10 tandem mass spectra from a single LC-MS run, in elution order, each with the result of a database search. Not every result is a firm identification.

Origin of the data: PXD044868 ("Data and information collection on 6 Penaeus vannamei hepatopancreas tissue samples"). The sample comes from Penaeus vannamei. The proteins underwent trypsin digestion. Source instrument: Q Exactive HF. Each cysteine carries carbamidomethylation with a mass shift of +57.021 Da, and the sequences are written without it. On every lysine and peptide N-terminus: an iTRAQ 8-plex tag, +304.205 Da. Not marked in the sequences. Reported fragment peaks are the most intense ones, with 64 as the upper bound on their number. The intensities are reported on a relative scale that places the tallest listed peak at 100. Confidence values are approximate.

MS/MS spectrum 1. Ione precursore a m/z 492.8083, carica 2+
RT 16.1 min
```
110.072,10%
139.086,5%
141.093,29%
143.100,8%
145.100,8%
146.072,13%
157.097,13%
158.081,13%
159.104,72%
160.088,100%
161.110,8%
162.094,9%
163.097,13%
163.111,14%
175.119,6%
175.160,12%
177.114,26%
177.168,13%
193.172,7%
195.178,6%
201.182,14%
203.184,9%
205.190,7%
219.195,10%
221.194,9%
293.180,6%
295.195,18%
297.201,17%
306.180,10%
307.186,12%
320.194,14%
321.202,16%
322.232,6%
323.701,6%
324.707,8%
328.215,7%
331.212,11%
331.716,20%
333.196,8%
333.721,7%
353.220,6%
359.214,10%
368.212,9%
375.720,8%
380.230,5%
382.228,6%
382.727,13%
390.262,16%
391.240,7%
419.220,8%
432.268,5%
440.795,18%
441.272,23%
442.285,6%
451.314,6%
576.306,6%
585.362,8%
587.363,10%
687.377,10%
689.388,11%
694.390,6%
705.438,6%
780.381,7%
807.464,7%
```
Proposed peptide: unassigned
Observed mass: 983.602 Da

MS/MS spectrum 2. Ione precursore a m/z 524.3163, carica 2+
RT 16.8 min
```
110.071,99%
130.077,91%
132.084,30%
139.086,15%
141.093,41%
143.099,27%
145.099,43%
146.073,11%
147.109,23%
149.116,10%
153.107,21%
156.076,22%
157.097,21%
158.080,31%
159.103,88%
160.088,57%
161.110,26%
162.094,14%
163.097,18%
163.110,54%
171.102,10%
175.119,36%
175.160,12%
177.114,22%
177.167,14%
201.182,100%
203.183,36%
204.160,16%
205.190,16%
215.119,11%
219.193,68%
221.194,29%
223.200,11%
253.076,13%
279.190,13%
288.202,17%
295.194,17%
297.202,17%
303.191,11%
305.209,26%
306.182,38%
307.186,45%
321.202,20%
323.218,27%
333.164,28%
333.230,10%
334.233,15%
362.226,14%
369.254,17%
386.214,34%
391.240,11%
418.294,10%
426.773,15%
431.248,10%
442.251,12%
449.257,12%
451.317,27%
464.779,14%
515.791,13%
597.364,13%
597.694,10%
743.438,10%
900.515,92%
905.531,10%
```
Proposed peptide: none found
Observed mass: 1046.618 Da

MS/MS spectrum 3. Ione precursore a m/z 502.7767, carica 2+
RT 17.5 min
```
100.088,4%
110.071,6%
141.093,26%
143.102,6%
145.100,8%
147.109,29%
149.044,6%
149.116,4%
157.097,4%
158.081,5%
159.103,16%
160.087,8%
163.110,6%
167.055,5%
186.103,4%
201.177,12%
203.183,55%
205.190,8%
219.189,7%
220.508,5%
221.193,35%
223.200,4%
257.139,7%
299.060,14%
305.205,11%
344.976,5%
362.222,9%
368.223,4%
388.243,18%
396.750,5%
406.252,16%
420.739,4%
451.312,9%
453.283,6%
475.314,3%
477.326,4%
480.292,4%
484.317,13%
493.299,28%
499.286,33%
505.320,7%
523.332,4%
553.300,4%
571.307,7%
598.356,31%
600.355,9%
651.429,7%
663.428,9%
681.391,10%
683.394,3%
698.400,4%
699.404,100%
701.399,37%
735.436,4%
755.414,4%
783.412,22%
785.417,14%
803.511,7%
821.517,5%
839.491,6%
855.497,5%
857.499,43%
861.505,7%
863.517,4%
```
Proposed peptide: none found
Observed mass: 1003.539 Da

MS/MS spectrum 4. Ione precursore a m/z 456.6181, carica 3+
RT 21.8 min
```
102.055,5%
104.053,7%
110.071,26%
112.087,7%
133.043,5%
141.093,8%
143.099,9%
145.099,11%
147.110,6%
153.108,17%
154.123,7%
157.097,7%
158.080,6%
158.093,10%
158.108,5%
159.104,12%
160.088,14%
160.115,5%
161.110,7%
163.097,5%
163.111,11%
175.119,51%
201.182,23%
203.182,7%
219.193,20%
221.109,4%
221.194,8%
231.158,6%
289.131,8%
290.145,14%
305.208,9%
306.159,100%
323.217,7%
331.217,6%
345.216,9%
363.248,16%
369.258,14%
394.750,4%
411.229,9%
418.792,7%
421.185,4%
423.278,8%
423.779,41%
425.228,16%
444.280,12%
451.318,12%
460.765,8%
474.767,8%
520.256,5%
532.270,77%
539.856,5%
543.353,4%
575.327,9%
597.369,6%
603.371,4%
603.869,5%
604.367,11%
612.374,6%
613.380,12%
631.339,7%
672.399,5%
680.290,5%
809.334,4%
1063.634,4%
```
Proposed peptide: unidentified
Observed mass: 1366.832 Da

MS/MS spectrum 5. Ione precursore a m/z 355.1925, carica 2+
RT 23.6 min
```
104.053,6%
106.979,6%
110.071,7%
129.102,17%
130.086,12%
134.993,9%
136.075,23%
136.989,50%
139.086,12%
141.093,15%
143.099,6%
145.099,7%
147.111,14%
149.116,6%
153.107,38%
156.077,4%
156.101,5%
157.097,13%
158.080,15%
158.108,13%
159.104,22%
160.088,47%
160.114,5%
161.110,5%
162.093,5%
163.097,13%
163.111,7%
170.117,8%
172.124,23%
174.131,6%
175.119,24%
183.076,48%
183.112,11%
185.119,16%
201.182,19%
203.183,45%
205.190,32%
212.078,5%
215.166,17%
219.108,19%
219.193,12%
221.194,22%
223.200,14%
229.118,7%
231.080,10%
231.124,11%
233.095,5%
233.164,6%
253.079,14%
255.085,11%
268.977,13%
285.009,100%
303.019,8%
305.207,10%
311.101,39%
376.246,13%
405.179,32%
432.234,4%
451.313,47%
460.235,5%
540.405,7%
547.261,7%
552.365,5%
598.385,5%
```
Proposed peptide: not identified
Observed mass: 708.370 Da

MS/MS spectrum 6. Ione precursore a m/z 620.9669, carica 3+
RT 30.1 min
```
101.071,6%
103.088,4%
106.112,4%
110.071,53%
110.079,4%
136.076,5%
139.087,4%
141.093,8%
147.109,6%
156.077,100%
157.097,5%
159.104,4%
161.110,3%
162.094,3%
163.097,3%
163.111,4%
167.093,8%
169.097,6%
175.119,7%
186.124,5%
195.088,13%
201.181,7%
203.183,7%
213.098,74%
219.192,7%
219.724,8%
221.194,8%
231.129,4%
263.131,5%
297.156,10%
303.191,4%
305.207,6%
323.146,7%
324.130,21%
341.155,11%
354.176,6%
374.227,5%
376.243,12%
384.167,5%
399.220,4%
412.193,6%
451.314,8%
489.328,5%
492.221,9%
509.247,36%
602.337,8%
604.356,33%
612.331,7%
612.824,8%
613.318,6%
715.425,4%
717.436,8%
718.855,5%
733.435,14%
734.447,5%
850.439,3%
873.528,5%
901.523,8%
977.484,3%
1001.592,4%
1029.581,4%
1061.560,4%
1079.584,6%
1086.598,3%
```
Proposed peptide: no confident match
Observed mass: 1859.879 Da

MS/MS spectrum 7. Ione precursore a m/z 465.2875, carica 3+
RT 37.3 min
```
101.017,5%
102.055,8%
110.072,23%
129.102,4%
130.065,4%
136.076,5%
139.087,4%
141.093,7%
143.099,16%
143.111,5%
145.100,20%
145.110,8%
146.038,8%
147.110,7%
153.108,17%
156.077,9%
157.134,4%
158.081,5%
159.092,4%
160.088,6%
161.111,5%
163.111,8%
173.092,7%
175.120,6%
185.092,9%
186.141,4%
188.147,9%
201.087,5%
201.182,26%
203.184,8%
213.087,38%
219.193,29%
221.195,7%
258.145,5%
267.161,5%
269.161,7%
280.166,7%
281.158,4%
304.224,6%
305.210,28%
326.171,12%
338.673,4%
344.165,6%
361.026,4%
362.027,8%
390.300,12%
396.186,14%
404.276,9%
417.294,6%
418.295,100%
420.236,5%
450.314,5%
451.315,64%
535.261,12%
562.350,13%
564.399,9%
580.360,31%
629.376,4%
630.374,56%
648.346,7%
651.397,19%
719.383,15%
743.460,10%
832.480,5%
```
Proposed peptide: IPDLAEK
Confidence: 80%
Runners-up: none of these (confidence 20%)
Observed mass: 1392.841 Da
Fragment assignments: 102.055 immonium E, 305.210 whole tag, 326.171 int PDL, 390.300 a1, 418.295 b1, 451.315 y1, 562.350 y2-H2O, 580.360 y2, 630.374 b3, 651.397 y3, 743.460 b4

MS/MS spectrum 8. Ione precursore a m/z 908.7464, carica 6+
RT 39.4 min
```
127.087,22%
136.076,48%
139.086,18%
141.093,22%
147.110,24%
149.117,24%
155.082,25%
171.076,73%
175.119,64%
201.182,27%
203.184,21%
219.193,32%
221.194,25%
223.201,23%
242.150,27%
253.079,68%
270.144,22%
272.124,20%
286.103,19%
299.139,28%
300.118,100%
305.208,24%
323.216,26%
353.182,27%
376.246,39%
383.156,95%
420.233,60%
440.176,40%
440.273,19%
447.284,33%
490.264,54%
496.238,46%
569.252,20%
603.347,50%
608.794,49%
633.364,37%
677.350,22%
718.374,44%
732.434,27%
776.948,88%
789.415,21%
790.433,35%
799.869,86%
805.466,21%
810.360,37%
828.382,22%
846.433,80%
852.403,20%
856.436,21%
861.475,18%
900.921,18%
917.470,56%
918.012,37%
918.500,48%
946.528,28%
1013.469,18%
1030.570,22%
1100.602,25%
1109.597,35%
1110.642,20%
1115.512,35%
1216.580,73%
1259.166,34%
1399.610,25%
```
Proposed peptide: no peptide assigned
Observed mass: 5446.435 Da

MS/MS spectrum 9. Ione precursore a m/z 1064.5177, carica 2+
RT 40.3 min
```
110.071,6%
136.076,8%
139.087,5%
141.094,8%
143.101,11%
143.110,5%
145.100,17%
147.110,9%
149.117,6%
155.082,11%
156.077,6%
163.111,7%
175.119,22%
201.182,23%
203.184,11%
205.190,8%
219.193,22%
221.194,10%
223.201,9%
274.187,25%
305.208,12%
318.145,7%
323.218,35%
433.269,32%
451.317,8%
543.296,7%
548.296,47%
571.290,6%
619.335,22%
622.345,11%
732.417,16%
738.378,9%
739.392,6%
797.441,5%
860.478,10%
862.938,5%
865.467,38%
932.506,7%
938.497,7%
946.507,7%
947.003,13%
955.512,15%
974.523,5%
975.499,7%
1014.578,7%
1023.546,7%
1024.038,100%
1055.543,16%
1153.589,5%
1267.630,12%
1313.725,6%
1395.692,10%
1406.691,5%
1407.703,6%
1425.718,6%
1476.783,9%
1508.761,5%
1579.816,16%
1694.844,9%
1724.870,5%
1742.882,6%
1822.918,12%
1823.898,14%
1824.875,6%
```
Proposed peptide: QDNAQNQSSLSTFEVR
Confidence: 85%
Runners-up: none of these (confidence 15%)
Precursor error: -13.7 ppm
Observed mass: 2127.021 Da
Fragment assignments: 175.119 y1, 274.187 y2, 433.269 b1, 548.296 b2, 738.378 y6, 938.497 y8, 1055.543 precursor-H2O++, 1153.589 y10, 1267.630 y11, 1395.692 y12

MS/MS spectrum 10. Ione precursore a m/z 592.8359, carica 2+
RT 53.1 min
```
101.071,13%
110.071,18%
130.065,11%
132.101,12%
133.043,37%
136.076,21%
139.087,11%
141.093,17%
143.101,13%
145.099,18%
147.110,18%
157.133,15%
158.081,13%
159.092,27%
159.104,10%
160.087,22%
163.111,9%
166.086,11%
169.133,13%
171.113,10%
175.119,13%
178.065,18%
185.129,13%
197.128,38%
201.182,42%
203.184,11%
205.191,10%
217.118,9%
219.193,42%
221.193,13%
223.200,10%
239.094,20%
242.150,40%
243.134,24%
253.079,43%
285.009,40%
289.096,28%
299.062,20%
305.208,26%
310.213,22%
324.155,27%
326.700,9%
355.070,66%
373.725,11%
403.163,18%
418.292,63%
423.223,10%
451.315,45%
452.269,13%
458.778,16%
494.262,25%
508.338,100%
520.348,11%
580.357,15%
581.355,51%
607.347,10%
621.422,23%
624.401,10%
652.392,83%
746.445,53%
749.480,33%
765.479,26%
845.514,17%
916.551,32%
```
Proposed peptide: IYAICQI
Confidence: 50%
Runners-up: none of these (confidence 50%)
Observed mass: 1183.657 Da
Fragment assignments: 101.071 immonium Q, 132.101 y1, 133.043 immonium C(cam), 136.076 immonium Y, 242.150 y2-H2O, 243.134 y2-NH3, 305.208 whole tag, 403.163 y3-NH3, 418.292 b1, 581.355 b2, 624.401 a3, 652.392 b3, 765.479 b4